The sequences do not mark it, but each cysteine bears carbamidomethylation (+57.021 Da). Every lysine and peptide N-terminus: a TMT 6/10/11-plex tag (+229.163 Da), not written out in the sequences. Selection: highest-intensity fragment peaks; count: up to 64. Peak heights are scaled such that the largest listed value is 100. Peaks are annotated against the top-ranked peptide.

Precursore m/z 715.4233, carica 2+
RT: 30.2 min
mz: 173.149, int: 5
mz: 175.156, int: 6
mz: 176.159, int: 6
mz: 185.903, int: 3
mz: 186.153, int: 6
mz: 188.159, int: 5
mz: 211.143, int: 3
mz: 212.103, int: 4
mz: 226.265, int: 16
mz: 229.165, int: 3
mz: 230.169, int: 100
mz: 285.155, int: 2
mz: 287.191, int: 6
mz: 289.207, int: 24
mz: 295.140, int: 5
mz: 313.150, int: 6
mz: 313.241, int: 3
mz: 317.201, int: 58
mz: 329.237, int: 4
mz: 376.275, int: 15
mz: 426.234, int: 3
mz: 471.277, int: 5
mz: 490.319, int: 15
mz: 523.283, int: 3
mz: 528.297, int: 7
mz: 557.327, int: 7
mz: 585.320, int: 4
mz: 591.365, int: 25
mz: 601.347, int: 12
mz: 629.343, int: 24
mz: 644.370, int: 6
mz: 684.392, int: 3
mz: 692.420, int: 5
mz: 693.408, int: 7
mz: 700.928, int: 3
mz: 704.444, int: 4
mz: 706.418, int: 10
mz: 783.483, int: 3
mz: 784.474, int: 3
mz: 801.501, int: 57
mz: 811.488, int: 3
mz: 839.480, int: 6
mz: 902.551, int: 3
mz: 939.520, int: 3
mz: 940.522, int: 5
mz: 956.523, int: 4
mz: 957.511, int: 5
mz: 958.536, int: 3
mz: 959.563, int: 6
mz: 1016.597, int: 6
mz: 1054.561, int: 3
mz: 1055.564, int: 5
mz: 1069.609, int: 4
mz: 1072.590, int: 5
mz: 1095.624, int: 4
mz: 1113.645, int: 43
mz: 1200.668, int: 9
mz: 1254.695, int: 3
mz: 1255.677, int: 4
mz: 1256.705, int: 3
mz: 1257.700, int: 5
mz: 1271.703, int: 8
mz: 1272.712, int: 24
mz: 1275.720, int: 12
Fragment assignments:
m/z 376.275: y1
m/z 490.319: y2
m/z 591.365: y3
m/z 704.444: y4
m/z 801.501: y5
m/z 902.551: y6
m/z 959.563: y7
m/z 1016.597: y8
m/z 1113.645: y9
m/z 557.327: y9^2+
m/z 317.201: b1
m/z 471.277: b3
m/z 528.297: b4
m/z 629.343: b5
m/z 839.480: b7
m/z 940.522: b8
m/z 1054.561: b9
m/z 783.483: y5-H2O
m/z 784.474: y5-NH3
m/z 1095.624: y9-H2O
m/z 289.207: a1
m/z 601.347: a5
m/z 811.488: a7
m/z 706.418: parent-H2O^2+
m/z 211.143: internal-PL
m/z 212.103: internal-PGG
m/z 313.150: internal-PGGT
m/z 426.234: internal-PLTN
m/z 523.283: internal-PGGTPL
m/z 230.169: tag ion
Putative peptide: SPGGTPLTNK, confident, 99%
Modifications: only the fixed ones | Molecular formula: C57[13C]8H110N14[15N]2O19 | Precursor mass error: -1.5 ppm | Share of listed intensity explained: 70% | Bonds covered: 9 of 9 | Protein: Proline-rich protein 11 (PRR11, Q96HE9) | Residues: 307-316 | Organism: Homo sapiens | Order not shown by the fragments: none

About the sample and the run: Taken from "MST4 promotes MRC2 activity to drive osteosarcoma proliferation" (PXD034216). Sample origin: Homo sapiens. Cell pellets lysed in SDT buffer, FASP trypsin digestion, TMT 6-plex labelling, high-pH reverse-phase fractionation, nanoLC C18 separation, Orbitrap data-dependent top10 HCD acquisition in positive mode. Experimental condition: strain: SaOS-2; material: osteosarcoma cells; tmt mix: MST4 overexpression and empty vector control, three replicates each. Protein digestion was performed with trypsin. Fragmentation was carried out by HCD, with Orbitrap Fusion as the instrument.